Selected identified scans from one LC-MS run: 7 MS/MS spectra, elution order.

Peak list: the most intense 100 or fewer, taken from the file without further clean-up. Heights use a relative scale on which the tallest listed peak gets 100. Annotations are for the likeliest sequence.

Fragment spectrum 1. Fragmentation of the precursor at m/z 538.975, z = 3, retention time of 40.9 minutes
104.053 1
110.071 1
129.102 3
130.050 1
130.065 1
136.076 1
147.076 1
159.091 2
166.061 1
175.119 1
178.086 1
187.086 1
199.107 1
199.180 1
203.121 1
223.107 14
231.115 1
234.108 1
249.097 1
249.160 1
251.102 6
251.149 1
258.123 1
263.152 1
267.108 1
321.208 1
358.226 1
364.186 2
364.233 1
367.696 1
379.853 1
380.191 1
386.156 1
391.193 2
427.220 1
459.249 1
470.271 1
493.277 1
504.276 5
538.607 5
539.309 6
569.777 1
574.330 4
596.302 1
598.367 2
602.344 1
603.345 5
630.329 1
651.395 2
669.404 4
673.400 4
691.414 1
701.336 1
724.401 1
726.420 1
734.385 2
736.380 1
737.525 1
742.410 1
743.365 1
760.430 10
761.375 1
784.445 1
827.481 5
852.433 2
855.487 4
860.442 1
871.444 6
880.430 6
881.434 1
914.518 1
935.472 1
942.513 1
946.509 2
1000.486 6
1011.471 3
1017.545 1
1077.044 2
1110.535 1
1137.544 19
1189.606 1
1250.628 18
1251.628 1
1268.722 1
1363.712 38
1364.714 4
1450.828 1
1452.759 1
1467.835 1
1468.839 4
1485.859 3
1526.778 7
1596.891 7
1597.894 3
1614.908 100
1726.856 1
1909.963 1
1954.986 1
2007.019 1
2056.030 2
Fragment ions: 1614.91 parent+, 760.43 y7+, 855.49 b7+, 1468.84 b13+, 574.33 y5+, 673.40 y6+, 669.40 b6+, 1485.86 y13+, 598.37 b5+, 946.51 y8+, 651.40 b6-H2O+, 159.09 W immonium, 147.08 y1+, 1268.72 b11+, 914.52 a8+, 942.51 b8+, 470.27 b4+, 1017.55 y9+, 1450.83 b13-H2O+, 130.05 y1-NH3+, 234.11 y2+
Sequence: ERALKAWSVARLSQ, good
Modifications: none
Calculated monoisotopic mass: 1613.9002 Da
Intensity explained: 42%
Protein: Albumin (ALB, P02769)
Probable second peptide in the scan: SYLIHEHMVITDR/3 at m/z 538.61, with 175.12 y1+, 251.10 b2+, 364.19 b3+, 391.19 y3+, 504.28 y4+, 603.35 y5+, 734.39 y6+, 871.44 y7+, 880.43 b7+, 1000.49 y8+, 1011.47 b8+, 1110.54 b9+, 1137.54 y9+, 1250.63 y10+, 1363.71 y11+, 1526.78 y12+

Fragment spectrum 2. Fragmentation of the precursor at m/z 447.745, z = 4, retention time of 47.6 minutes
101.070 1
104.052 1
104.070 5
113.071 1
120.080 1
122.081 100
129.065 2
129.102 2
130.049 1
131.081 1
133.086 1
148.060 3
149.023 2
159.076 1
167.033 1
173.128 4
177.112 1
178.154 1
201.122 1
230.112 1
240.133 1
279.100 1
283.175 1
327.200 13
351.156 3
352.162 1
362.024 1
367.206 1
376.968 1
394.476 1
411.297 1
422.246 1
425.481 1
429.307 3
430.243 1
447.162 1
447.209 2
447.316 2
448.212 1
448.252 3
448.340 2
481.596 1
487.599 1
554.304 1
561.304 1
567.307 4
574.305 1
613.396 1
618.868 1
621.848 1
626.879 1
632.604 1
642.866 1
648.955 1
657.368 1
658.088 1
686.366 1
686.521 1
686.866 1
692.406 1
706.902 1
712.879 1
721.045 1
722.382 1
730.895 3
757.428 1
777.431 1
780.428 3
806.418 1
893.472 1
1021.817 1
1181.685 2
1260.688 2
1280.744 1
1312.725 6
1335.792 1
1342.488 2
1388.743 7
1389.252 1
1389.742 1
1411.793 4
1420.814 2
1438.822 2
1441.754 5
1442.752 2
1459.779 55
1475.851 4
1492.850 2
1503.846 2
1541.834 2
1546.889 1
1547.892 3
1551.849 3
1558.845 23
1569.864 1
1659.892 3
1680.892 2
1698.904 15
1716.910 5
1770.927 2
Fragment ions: 1459.78 y11+, 1558.85 y12+, 1698.90 y14-H2O+, 1388.74 y10+, 1716.91 y14+, 148.06 y1+, 1659.89 y13+, 1541.83 y12-NH3+, 1260.69 y9+, 129.07 b2+, 130.05 y1-H2O+, 101.07 a2+, 1389.74 y10+ M+1, 574.31 y8++, 279.10 y2+, 104.05 M immonium, 230.11 b3+, 686.37 y10-NH3++
Sequence: AGTVAQIIRRKWEME, firm
Modifications: none
Calculated monoisotopic mass: 1786.9512 Da
Intensity explained: 34%
Protein: Uncharacterized protein MGC126945 (MGC126945, Q3T0W2)

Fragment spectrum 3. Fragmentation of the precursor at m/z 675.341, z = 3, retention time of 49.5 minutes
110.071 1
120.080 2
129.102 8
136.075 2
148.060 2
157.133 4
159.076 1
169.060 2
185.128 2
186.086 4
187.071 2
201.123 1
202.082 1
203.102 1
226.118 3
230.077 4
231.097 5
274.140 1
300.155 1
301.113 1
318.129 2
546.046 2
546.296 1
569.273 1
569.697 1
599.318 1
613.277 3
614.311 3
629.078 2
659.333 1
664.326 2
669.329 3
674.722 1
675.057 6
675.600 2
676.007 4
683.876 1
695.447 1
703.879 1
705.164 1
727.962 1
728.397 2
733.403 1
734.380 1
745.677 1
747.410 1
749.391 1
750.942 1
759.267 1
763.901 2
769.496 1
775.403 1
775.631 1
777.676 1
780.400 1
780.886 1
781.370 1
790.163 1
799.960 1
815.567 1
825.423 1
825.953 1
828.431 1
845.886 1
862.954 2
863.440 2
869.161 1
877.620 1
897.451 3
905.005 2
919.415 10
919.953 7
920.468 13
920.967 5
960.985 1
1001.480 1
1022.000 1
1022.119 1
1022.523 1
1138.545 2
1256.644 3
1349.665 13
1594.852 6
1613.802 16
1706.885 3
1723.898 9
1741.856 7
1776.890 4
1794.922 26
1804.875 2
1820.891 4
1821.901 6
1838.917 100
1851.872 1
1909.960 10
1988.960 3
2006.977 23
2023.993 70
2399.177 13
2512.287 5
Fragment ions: 2023.99 parent+, 1794.92 y15+, 1909.96 y16+, 1723.90 y14+, 1594.85 y13+, 231.10 y2+, 1776.89 b15-NH3+, 230.08 b2+, 1706.89 b14+, 897.45 b15++, 669.33 parent-H2O+++, 120.08 F immonium, 136.08 Y immonium, 318.13 y3+, 683.88 y11++, 301.11 b3+, 659.33 y6+, 202.08 a2+, 733.40 y12++
Sequence: NDAEEVRYFLKNKVSPD, firm
Modifications: none
Calculated monoisotopic mass: 2023.0011 Da
Intensity explained: 31%
Protein: Protein phosphatase 1 regulatory inhibitor subunit 16B (PPP1R16B, Q95N27)

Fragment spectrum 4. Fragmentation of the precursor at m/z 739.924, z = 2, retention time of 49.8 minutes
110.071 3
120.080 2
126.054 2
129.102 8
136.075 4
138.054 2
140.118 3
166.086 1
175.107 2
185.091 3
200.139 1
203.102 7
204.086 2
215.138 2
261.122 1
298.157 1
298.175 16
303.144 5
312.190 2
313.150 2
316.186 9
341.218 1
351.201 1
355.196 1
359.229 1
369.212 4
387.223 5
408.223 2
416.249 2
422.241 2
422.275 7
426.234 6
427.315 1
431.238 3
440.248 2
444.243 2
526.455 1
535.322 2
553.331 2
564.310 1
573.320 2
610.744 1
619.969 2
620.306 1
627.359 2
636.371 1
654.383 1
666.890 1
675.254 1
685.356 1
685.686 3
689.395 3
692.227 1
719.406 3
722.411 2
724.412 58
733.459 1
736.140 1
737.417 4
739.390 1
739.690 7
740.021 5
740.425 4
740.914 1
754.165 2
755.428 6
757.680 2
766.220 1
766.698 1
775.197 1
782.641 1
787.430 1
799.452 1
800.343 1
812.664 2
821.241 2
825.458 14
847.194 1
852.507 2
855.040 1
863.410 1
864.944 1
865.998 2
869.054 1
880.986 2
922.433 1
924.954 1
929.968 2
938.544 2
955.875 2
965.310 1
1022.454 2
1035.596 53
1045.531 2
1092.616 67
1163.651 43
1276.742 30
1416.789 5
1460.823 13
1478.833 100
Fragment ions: 1478.83 parent+, 1092.62 y10+, 724.41 y6+, 1035.60 y9+, 1163.65 y11+, 1276.74 y12+, 298.18 b3-H2O+, 825.46 y7+, 316.19 b3+, 422.28 internal-PPVK, 203.10 b2+, 755.43 b8+, 426.23 b5-H2O+, 303.14 y2+, 387.22 b4+, 369.21 b4-H2O+, 737.42 b8-H2O+, 110.07 H immonium, 185.09 b2-H2O+, 689.40 y13++, 431.24 y3+, 938.54 y8+, 175.11 a2+, 444.24 b5+, 416.25 a5+, 627.36 y5+, 573.32 y11-H2O++, 215.14 internal-TL, 312.19 internal-PLT, 120.08 F immonium, 166.09 y1+, 654.38 b7+, 636.37 b7-H2O+, 359.23 a4+
Sequence: TTLAGPLTPPVKHF, firm
Modifications: none
Calculated monoisotopic mass: 1477.8293 Da
Intensity explained: 77%
Protein: Negative elongation factor complex member A (NELFA, A0AAA9T7L4)

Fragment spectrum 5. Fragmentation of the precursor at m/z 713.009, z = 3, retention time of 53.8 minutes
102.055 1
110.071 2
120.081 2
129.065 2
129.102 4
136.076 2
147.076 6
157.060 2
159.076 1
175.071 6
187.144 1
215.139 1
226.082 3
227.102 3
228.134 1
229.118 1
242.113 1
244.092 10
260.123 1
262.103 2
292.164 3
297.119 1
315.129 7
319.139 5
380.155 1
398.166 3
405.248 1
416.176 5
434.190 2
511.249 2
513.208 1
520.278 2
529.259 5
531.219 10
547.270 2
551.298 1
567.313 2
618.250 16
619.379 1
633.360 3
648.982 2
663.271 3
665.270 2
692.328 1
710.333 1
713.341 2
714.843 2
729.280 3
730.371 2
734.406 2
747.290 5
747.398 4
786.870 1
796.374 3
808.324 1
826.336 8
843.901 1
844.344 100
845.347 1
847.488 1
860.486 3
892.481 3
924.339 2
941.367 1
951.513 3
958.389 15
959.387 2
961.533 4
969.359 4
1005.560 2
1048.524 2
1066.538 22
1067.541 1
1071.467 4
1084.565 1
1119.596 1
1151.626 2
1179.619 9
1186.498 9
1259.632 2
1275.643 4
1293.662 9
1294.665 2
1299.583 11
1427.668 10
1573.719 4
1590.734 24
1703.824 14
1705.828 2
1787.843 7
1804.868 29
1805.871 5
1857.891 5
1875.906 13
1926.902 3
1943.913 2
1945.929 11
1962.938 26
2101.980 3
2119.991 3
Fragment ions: 844.34 y7+, 1804.87 y15+, 1962.94 y17+, 1590.73 y13+, 1066.54 b10+, 618.25 y5+, 958.39 y8+, 1875.91 y16+, 1945.93 y17-NH3+, 1299.58 y11+, 1427.67 y12+, 531.22 y4+, 244.09 b3-H2O+, 1186.50 y10+, 1293.66 b12+, 1179.62 b11+, 826.34 y7-H2O+, 1787.84 y15-NH3+, 315.13 b4-H2O+, 175.07 b2+, 147.08 a2+, 416.18 b5-H2O+, 747.29 y6+, 319.14 y2+, 1805.87 y15+ M+1, 529.26 b6-H2O+, 1857.89 y16-H2O+, 1071.47 y9+, 1573.72 y13-NH3+, 1275.64 b12-H2O+, 729.28 y6-H2O+, 292.16 internal-YK, 951.51 b9+, 663.27 internal-PESPDH, 227.10 internal-PE, 434.19 b5+, 1048.52 b10-H2O+, 110.07 H immonium, 959.39 y8+ M+1, 1151.63 a11+, 547.27 b6+, 157.06 b2-H2O+, 262.10 b3+, 136.08 Y immonium, 1294.67 b12+ M+1, 520.28 internal-YKID, 405.25 internal-IYK, 845.35 y7+ M+1, 260.12 internal-SAT, 215.14 internal-TI, 1067.54 b10+ M+1, 187.14 internal-TI-CO, 941.37 y8-NH3+, 242.11 internal-SAT-H2O, 692.33 b7-H2O+, 102.06 E immonium, 229.12 internal-ID, 786.87 y13-H2O++, 159.08 internal-SA, 228.13 internal-IN, 710.33 b7+, 513.21 y4-H2O+
Sequence: SSSATIYKIDINPESPDHY, firm
Modifications: none
Calculated monoisotopic mass: 2136.0011 Da
Intensity explained: 82%
Protein: Fatty acid synthase (FASN, Q71SP7)

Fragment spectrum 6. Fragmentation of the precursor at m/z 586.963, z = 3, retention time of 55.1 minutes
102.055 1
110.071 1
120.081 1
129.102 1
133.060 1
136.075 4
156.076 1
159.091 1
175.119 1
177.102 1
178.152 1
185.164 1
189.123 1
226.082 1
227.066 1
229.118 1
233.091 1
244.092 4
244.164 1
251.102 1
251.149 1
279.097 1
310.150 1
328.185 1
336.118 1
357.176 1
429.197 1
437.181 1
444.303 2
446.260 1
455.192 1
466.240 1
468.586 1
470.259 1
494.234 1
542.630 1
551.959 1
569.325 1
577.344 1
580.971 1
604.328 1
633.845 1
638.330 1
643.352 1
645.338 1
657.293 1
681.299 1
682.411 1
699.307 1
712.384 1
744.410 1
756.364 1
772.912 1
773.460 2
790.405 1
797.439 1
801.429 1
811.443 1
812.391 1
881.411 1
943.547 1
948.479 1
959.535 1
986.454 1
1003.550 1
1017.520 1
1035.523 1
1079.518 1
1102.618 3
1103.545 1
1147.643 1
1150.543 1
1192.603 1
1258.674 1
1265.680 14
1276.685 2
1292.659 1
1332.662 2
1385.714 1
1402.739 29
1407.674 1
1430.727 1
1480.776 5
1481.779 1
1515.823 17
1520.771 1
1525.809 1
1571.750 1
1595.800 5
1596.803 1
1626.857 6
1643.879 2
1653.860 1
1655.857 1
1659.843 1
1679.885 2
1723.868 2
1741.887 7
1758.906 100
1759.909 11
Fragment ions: 1480.78 y14+, 1595.80 y15+, 136.08 Y immonium, 1276.69 y12+, 1481.78 y14+ M+1, 279.10 b2+, 251.10 a2+, 1147.64 y11+, 336.12 b3+, 1258.67 y12-H2O+, 1596.80 y15+ M+1, 120.08 F immonium, 712.38 y13++, 446.26 y4+, 189.12 y2+, 102.06 E immonium, 943.55 y9+
Sequence: YDGFEGFAKGQIKEIG, good
Modifications: none
Calculated monoisotopic mass: 1757.8625 Da
Intensity explained: 9%
Protein: ATP-dependent 6-phosphofructokinase (PFKP, E1BCW3)
Probable second peptide in the scan: DQLHYVTELTDRIR/3 at m/z 586.98, with 175.12 y1+, 244.09 b2+, 357.18 b3+, 444.30 y3+, 494.23 b4+, 657.29 b5+, 756.36 b6+, 773.46 y6+, 986.45 b8+, 1003.55 y8+, 1102.62 y9+, 1265.68 y10+, 1402.74 y11+, 1515.82 y12+, 1643.88 y13+

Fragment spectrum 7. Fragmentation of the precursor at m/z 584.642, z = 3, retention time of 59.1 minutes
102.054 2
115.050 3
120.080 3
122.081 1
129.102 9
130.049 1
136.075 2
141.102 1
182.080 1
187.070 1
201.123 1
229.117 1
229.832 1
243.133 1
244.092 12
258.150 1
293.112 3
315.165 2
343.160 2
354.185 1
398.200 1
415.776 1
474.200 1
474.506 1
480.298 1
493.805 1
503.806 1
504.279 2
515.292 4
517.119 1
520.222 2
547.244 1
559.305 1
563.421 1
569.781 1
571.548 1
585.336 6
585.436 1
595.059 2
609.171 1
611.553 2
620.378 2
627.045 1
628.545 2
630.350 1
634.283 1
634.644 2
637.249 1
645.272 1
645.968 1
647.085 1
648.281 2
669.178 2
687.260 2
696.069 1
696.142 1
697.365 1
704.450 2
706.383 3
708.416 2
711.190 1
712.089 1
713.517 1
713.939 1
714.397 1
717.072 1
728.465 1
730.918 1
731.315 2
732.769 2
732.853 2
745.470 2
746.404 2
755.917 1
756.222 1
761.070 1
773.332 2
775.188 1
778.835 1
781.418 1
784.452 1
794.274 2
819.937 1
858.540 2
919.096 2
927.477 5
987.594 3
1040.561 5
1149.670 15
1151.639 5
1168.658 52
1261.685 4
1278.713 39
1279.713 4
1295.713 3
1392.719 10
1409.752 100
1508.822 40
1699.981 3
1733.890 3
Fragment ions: 1409.75 y11+, 1508.82 y12+, 1278.71 y10+, 1149.67 y9+, 244.09 b3+, 1392.72 y11-NH3+, 1261.69 y10-NH3+, 1279.71 y10+ M+1, 115.05 b2+, 293.11 internal-EY, 343.16 b4+, 315.17 a4+, 136.08 Y immonium, 102.05 E immonium, 746.40 y12-NH3++, 201.12 internal-EV-CO, 187.07 internal-GE, 229.12 internal-EV, 493.81 y8++, 474.20 b5+
Sequence: GGEVMEYTTILRLRN, good
Modifications: none
Calculated monoisotopic mass: 1750.9036 Da
Intensity explained: 56%
Protein: Leucine rich repeats and immunoglobulin like domains 3 (LRIG3, A0AAA9SF70)

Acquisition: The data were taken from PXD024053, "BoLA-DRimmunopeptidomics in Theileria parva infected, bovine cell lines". Source species: Bos taurus. These are peptides measured without any protease digest.